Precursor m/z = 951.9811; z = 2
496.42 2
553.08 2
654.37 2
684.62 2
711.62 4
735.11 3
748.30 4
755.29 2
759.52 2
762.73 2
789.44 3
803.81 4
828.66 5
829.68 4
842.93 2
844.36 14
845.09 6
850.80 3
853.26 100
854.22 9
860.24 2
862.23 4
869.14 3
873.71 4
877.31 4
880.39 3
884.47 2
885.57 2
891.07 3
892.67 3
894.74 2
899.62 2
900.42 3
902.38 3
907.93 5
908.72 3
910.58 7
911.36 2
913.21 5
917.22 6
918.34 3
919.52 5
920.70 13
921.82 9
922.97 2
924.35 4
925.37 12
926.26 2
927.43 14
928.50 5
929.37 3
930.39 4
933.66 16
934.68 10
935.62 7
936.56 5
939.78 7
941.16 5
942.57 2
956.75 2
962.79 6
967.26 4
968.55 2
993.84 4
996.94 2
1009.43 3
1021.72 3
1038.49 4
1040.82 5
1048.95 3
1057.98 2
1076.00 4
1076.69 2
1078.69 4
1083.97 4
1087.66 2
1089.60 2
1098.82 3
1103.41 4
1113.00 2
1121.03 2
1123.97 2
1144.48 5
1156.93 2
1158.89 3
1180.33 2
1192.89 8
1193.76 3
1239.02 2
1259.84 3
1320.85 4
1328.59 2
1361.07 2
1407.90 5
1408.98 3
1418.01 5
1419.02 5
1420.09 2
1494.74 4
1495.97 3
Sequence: VVPLSSGAGNSSNGSSGGGALK
P(correct): 90%
PTMs: none; Formula: C77H131N25O31; Monoisotopic mass: 1901.9443 Da; Precursor error: +1.8 ppm; Share of listed intensity explained: 26%; Bond coverage: 3 of 21; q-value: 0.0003; Protein: RmlD-like substrate binding domain-containing protein (SELMODRAFT_184467, D8R443); Measured neutral mass: 1901.948 Da; Order taken from the database: P3-L4, S5-A8, G9-K22
Peak annotations: y(20)-H2O++ or y(20)-NH3++ = 844.36, y(20)++ = 853.26, b(12)-H2O = 1038.49, y(14) = 1192.89, y(14) M+1 = 1193.76, y(18) = 1494.74

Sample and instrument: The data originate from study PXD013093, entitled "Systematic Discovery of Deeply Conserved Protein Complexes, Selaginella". Sample: Selaginella moellendorffii. Sample conditions: run type: fraction series; material: green tissue; extract: native protein extract, size exclusion chromatography; fraction: SEC fraction 26. The digesting enzyme was trypsin. Mass spectrometer: Orbitrap Fusion Lumos. Expect fragment mass errors of up to 0.5 m/z.